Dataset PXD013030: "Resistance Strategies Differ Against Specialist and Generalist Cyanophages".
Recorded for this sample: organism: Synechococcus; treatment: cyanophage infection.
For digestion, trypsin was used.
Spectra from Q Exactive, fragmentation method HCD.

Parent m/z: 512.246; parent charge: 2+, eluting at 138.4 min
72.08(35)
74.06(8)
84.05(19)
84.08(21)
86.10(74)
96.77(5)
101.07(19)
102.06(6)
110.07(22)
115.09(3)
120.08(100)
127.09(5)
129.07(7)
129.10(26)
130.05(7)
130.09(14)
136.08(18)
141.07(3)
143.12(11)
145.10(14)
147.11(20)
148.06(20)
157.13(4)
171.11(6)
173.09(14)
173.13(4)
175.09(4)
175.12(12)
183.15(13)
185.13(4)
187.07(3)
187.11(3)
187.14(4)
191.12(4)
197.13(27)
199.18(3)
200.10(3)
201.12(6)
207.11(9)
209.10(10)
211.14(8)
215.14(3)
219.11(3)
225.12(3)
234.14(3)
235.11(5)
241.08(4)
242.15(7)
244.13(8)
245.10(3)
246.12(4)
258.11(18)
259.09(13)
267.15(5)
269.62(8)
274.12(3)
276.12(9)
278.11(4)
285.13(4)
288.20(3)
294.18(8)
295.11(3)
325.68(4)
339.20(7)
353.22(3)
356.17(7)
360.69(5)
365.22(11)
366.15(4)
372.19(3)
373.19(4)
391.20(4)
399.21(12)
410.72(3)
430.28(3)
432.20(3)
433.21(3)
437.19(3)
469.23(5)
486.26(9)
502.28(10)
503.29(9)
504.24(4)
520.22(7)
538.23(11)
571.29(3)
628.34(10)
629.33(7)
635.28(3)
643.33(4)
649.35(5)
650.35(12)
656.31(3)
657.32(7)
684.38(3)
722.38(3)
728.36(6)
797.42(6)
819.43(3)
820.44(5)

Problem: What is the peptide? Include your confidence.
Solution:
1) TAAFM(+15.99)PLQE, 0.99

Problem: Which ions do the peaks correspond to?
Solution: 120.08 = Imm-F, 86.10 = Imm-L/I, 148.06 = y1, 84.05 = Imm-E-H2O, 101.07 = Imm-Q, 258.11 = y2-H2O, 173.09 = b2, 145.10 = a2, 259.09 = y2-NH3, 538.23 = b5, 276.12 = y2, 486.26 = y4, 74.06 = a1, 244.13 = b3, 339.20 = int PLQ, 520.22 = b5-H2O, 130.05 = y1-H2O, 102.06 = Imm-E, 469.23 = y4-NH3, 366.15 = int AFM(+15.99), 635.28 = b6, 571.29 = b6-CH4SO, 437.19 = int AAFM(+15.99)